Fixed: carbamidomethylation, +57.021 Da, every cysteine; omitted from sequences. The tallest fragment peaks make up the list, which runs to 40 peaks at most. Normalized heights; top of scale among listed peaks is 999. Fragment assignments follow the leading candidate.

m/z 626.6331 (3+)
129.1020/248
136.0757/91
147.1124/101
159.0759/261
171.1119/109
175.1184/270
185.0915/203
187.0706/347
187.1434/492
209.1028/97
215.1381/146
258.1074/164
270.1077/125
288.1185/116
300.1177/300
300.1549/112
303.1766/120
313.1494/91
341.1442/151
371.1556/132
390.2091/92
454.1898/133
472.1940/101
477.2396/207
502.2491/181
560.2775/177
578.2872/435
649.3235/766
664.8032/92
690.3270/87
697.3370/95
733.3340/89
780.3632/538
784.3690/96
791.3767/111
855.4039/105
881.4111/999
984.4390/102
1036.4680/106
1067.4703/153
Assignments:
175.1184	y1+ +R
303.1766	y2+ +Q
560.2775	y4+ +QE
697.3370	y5+ +H
784.3690	y6+ +S
855.4039	y7+ +A
984.4390	y8+ +E
664.8032	y11++ +ACI
733.3340	y12++ +H
171.1119	b2+ +IG
300.1549	b3+ +E
Peptide call: IGELHACIEASHQEQR
Conf.: 0.99
Modifications: only the fixed ones
Calculated monoisotopic mass: 1876.8850 Da
Share of listed intensity explained: 16%
Bond coverage: 11 of 15
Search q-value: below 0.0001
Source protein: Nuclear mitotic apparatus protein 1 (Numa1, E9Q7G0)
Location: 646-661
Residues the ladder does not order: I1-G2, A6-I8, Q13-E14

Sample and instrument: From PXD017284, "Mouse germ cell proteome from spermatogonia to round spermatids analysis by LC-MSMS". Organism: Mus musculus. Experimental condition: material: male germ cells; fraction: fraction 1. Cleavage enzyme: trypsin. Acquisition details: instrument Q Exactive HF, fragmentation HCD.